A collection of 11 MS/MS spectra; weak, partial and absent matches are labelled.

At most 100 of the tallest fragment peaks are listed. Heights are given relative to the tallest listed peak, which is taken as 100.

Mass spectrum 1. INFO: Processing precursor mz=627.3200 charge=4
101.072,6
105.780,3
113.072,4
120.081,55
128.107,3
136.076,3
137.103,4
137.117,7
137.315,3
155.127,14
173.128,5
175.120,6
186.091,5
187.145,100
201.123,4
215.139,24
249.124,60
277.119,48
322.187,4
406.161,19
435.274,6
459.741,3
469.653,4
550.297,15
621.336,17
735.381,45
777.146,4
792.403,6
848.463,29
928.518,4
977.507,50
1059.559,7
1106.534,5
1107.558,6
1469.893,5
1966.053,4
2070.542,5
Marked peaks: 120.081 F immonium, 136.076 Y immonium, 173.128 internal SI-CO, 175.120 y1, 187.145 internal IT-CO, 201.123 internal SI, 215.139 internal IT, 277.119 a2, 322.187 y2, 406.161 internal FEE, 435.274 y3, 550.297 y4, 621.336 y5, 735.381 y6, 848.463 y7, 977.507 y8
Suggested sequence: [+42.0106]-DFYTSITRARFEELNADLFR (very likely)
Elemental formula: C113H168N30O35

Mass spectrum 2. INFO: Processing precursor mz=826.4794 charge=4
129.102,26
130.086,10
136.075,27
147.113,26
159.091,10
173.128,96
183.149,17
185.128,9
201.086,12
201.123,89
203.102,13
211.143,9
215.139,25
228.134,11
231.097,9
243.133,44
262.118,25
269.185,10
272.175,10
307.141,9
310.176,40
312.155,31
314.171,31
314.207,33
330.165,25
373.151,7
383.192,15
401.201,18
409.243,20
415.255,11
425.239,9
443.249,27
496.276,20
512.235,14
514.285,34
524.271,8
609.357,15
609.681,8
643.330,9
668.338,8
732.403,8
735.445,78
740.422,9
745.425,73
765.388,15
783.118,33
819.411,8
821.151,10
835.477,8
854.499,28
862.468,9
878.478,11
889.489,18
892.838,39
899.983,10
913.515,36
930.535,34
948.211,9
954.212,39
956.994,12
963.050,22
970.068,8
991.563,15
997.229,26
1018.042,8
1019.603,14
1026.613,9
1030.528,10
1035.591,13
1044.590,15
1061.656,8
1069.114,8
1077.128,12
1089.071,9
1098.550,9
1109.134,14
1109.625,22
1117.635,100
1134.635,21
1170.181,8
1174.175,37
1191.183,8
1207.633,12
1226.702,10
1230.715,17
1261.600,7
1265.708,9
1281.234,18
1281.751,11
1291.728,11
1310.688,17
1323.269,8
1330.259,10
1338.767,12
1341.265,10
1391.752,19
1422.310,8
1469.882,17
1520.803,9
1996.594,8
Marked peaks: 129.102 y1-H2O, 130.086 y1-NH3, 136.075 Y immonium, 147.113 y1, 173.128 a2, 183.149 internal LP-CO, 185.128 internal AL, 201.086 internal EA, 201.123 b2, 211.143 internal LP, 215.139 internal TI, 243.133 internal LE, 310.176 y2, 312.155 internal LDT-H2O, 314.171 internal LEA, 314.207 b3, 330.165 internal LDT, 401.201 internal ALDT, 409.243 y3, 415.255 a4, 425.239 b4-H2O, 443.249 b4, 496.276 b5-H2O, 514.285 b5, 524.271 y4, 609.357 b6-H2O, 668.338 internal PTRPTD, 735.445 y12^2, 745.425 y19^3, 783.118 y20^3, 854.499 y22^3, 862.468 y7, 892.838 y23^3, 930.535 y24^3, 954.212 y25^3, 997.229 y26^3, 1069.114 y18^2, 1117.635 y19^2, 1174.175 y20^2, 1230.715 y21^2, 1281.234 y22^2, 1338.767 y23^2, 1422.310 y25-NH3^2, 1469.882 y12
Suggested sequence: SLLEALDTILPPTRPTDKPLRLPLQDVYK (very likely)
Elemental formula: C151H252N38O44

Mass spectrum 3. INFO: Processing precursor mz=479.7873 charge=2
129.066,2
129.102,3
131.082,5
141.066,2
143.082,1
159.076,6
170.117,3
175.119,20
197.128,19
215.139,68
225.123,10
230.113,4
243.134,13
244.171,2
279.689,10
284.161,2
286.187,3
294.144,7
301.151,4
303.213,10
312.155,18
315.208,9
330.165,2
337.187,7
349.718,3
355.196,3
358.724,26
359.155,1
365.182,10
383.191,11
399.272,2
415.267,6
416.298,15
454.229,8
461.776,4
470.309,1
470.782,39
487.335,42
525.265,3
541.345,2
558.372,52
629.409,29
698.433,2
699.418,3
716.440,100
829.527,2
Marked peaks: 131.082 internal SA-CO, 141.066 internal SA-H2O, 143.082 internal AA, 159.076 internal SA, 175.119 y1, 215.139 a2, 225.123 b2-H2O, 230.113 internal SAA, 243.134 b2, 244.171 y4^2, 279.689 y5^2, 286.187 y2-NH3, 301.151 internal SAAA, 303.213 y2, 312.155 b3-H2O, 315.208 y6^2, 330.165 b3, 349.718 y7-H2O^2, 358.724 y7^2, 383.191 b4-H2O, 399.272 y3-NH3, 415.267 y8^2, 416.298 y3, 454.229 b5-H2O, 470.309 y4-NH3, 470.782 prec-H2O^2, 487.335 y4, 525.265 b6-H2O, 541.345 y5-NH3, 558.372 y5, 629.409 y6, 698.433 y7-H2O, 699.418 y7-NH3, 716.440 y7, 829.527 y8
Suggested sequence: ELSAAAIKR (near certain)
Elemental formula: C41H75N13O13

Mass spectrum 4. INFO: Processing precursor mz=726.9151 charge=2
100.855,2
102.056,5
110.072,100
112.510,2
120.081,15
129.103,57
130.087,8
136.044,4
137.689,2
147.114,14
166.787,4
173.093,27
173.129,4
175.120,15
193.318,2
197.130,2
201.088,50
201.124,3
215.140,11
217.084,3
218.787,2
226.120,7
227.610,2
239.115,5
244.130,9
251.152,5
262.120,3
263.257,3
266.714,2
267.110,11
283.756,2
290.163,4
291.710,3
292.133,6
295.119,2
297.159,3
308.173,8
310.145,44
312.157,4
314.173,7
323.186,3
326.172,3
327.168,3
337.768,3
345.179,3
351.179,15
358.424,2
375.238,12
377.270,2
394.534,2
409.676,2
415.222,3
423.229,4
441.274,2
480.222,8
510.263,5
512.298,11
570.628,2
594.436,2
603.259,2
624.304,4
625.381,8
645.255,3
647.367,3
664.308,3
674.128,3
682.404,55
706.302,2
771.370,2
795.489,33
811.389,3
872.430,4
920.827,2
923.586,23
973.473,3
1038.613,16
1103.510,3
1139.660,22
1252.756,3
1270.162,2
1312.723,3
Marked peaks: 102.056 E immonium, 110.072 H immonium, 173.093 a2, 173.129 internal SL-CO, 175.120 y1, 197.130 internal IT-H2O, 201.088 b2, 201.124 internal SL, 215.140 internal IT, 217.084 internal TD, 244.130 internal DK, 251.152 internal LH, 308.173 internal GLH, 314.173 b3, 327.168 internal TDK-H2O, 345.179 internal TDK, 375.238 y3, 415.222 b4, 512.298 y4, 625.381 y5, 682.404 y6, 795.489 y7, 923.586 y8, 1038.613 y9, 1139.660 y10, 1252.756 y11
Suggested sequence: AEITDKLGLHSLR (near certain)
Elemental formula: C63H109N19O20

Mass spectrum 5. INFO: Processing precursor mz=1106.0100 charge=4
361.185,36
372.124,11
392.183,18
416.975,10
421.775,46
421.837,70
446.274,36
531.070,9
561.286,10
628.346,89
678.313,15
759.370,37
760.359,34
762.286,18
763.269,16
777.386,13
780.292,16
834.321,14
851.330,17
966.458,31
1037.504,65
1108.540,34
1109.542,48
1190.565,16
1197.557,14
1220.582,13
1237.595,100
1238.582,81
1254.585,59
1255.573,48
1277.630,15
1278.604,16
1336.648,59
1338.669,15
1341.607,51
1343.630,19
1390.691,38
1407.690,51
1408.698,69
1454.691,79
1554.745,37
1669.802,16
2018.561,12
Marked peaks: 446.274 y4, 966.458 y8, 1037.504 y9, 1108.540 y10, 1237.595 y11, 1336.648 y12, 1407.690 y13, 1408.698 y13 isotope, 1554.745 y14
Suggested sequence: TC[+57.0215]EVDALKGTNESLERQMREM[+15.9949]EENFAVEAANYQDTIGR (long shot); else TC[+57.0215]EVDALKGTNESLERQM[+15.9949]REMEENFAVEAANYQDTIGR (long shot)
The doubt is over which residue is modified.

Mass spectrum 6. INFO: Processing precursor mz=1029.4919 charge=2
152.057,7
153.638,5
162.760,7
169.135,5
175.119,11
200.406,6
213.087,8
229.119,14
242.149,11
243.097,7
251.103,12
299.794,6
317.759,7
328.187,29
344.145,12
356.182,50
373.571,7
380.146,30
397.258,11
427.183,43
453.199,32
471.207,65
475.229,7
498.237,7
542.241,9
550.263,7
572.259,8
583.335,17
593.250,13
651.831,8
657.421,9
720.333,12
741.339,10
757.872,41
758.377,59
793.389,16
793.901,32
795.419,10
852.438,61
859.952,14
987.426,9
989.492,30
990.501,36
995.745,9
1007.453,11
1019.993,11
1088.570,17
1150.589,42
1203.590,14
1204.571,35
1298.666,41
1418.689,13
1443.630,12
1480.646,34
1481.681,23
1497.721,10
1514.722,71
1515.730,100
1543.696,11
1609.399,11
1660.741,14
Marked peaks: 328.187 b3, 344.145 internal DIN[+0.9840], 397.258 y3, 427.183 internal PDVD, 583.335 y4, 651.831 y11^2, 757.872 y13^2, 758.377 y13^2 isotope, 795.419 y6, 852.438 y7, 989.492 y8, 990.501 y8 isotope, 1088.570 y9, 1203.590 y10, 1497.721 y13-NH3, 1514.722 y13, 1515.730 y13 isotope
Suggested sequence: VDIN[+0.9840]TPDVDVHGPDWHLK (likely); else VDINTPDVDVHGPDWHLK via the M+1 peak (long shot)
Deamidation and a 13C precursor both add about 1 Da.

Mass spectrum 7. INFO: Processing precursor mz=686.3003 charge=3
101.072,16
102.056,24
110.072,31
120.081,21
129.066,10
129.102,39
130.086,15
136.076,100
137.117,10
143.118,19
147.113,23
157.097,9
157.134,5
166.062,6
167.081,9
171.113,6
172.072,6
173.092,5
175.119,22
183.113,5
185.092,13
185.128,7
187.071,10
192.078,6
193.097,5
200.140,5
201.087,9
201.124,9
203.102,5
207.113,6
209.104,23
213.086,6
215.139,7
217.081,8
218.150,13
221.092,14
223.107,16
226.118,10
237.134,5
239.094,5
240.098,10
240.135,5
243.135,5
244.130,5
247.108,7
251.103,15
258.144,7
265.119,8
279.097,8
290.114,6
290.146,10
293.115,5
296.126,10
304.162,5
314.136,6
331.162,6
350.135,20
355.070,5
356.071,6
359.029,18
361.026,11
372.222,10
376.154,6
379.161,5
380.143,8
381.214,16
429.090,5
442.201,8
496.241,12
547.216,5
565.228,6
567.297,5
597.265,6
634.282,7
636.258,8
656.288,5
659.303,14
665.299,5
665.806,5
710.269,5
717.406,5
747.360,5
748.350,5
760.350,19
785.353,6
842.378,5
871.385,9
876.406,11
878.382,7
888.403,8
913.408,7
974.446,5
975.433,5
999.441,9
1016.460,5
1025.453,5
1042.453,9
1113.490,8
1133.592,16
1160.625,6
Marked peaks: 101.072 Q immonium, 102.056 E immonium, 129.102 y1-H2O, 130.086 y1-NH3, 136.076 Y immonium, 147.113 y1, 193.097 a2, 200.140 y2-H2O, 201.124 y2-NH3, 218.150 y2, 221.092 b2, 226.118 internal GAP, 296.126 internal PSE-H2O, 314.136 internal PSE, 350.135 b3, 379.161 internal YSGA, 380.143 internal EYS, 381.214 y3, 496.241 y4, 659.303 y5, 665.299 y11^2, 665.806 y11^2 isotope, 760.350 y6, 871.385 y7-NH3, 888.403 y7, 999.441 y8-NH3, 1016.460 y8
Suggested sequence: YGEYSGAPSEQQTYDYAK (near certain)
Elemental formula: C91H125N21O34

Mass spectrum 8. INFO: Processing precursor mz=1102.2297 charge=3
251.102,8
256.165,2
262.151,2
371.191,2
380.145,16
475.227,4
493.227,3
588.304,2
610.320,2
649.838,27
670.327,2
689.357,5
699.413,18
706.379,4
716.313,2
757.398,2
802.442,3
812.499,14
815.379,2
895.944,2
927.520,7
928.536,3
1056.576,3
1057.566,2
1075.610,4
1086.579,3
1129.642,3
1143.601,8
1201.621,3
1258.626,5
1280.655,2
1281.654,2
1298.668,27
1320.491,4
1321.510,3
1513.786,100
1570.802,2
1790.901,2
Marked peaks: 256.165 internal GVV, 262.151 y2, 371.191 internal GVVD, 699.413 y6, 757.398 y14^2, 812.499 y7, 927.520 y8, 1056.576 y9, 1143.601 y10, 1258.626 y11, 1513.786 y14
Suggested sequence: NC[+57.0215]EELIPEYLNFIRGVVDSEDLPLNISR (very likely)
Elemental formula: C145H230N38O48S

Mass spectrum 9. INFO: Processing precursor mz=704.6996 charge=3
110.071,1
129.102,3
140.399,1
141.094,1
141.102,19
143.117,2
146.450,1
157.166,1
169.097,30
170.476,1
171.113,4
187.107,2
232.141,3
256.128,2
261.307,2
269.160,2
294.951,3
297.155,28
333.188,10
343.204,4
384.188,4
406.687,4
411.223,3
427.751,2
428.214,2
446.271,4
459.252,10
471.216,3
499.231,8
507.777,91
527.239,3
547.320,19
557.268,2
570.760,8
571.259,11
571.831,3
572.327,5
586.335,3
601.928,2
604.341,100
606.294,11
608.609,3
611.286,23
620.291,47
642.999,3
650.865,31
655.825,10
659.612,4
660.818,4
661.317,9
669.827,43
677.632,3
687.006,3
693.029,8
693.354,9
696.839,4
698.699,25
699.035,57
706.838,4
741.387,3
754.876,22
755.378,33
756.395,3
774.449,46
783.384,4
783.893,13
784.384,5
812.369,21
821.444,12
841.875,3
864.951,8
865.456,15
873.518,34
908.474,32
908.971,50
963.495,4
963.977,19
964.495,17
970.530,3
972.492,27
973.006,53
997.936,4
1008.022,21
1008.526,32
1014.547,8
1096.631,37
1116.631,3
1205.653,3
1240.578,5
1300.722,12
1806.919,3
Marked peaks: 110.071 H immonium, 141.102 a2, 143.117 internal VA-CO, 169.097 b2, 171.113 internal VA, 187.107 internal SV, 232.141 y2, 269.160 a3, 297.155 b3, 333.188 y3, 343.204 y7-H2O^2, 384.188 b4, 406.687 b8^2, 428.214 internal PSGSV, 446.271 y4, 471.216 b5, 527.239 b11^2, 547.320 y5, 570.760 b12^2, 571.259 b12^2 isotope, 586.335 y6-H2O, 604.341 y6, 611.286 b13-H2O^2, 620.291 b13^2, 650.865 y14^2, 660.818 b14-H2O^2, 661.317 b14-NH3^2, 669.827 b14^2, 696.839 b15-NH3^2, 698.699 prec-H2O^3, 699.035 prec-NH3^3, 754.876 b16^2, 755.378 b16^2 isotope, 774.449 y8, 783.384 b17^2, 812.369 b8, 821.444 y17^2, 864.951 y18^2, 865.456 y18^2 isotope, 873.518 y9, 908.474 y19^2, 908.971 y19^2 isotope, 963.495 y20-H2O^2, 963.977 y20-NH3^2, 972.492 y20^2, 1008.022 y21^2, 1008.526 y21^2 isotope, 1116.631 y12, 1300.722 y14
Suggested sequence: PAQSSGFHPSGSVVAVGTLTGR (near certain)
Elemental formula: C91H146N28O30

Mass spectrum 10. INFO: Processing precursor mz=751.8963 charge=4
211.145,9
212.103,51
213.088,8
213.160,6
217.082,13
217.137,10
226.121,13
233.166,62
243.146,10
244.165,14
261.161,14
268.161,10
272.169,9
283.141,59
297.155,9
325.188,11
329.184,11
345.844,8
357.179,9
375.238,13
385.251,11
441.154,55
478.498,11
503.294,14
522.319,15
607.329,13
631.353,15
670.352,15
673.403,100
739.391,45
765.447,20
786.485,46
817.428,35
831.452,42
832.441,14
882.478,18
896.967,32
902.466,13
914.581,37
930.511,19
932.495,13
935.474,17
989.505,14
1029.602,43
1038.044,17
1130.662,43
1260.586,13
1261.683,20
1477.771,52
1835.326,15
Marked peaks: 211.145 internal LP, 212.103 internal PN, 217.082 internal SE, 233.166 a2, 243.146 b2-H2O, 261.161 b2, 283.141 internal PNA, 325.188 internal LPN, 329.184 internal LQS, 357.179 internal QDL, 375.238 y3, 503.294 y4, 631.353 y11^2, 673.403 y6, 739.391 y13^2, 786.485 y7, 817.428 b7, 831.452 y15^2, 896.967 y16^2, 914.581 y8, 930.511 b8, 932.495 y17^2, 989.505 y18^2, 1029.602 y9, 1038.044 y19^2, 1130.662 y10, 1261.683 y11, 1477.771 y13
Suggested sequence: LFANKQDLPNAMAISEMTDKLGLQSLR (near certain)
Elemental formula: C130H218N36O41S2

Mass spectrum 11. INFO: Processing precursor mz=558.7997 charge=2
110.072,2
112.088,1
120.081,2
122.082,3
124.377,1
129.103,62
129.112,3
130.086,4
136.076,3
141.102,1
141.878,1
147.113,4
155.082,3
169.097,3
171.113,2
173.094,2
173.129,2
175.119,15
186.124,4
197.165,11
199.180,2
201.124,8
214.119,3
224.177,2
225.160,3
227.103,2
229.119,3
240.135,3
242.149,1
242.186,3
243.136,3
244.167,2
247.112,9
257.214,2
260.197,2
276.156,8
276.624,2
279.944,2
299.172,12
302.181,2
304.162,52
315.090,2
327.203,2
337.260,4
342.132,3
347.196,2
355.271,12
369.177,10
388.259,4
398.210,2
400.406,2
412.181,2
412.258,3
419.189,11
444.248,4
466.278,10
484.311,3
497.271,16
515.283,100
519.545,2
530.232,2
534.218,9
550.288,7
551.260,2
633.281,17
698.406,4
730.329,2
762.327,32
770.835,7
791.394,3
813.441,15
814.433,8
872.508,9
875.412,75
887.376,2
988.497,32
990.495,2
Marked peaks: 112.088 R-NH3 immonium, 129.112 R immonium, 175.119 y1, 201.124 internal EV-CO, 224.177 b2-H2O, 225.160 b2-NH3, 229.119 internal EV, 242.186 b2, 243.136 internal IE, 304.162 y2, 337.260 b3-H2O, 355.271 b3, 419.189 y3, 484.311 b4, 534.218 y4, 550.288 prec-NH3^2, 633.281 y5, 698.406 b6, 762.327 y6, 813.441 b7, 875.412 y7, 988.497 y8
Suggested sequence: KLIEVDDER (near certain)
Elemental formula: C47H81N13O18

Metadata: The sample was taken from Homo sapiens. Method used for fragmentation: HCD.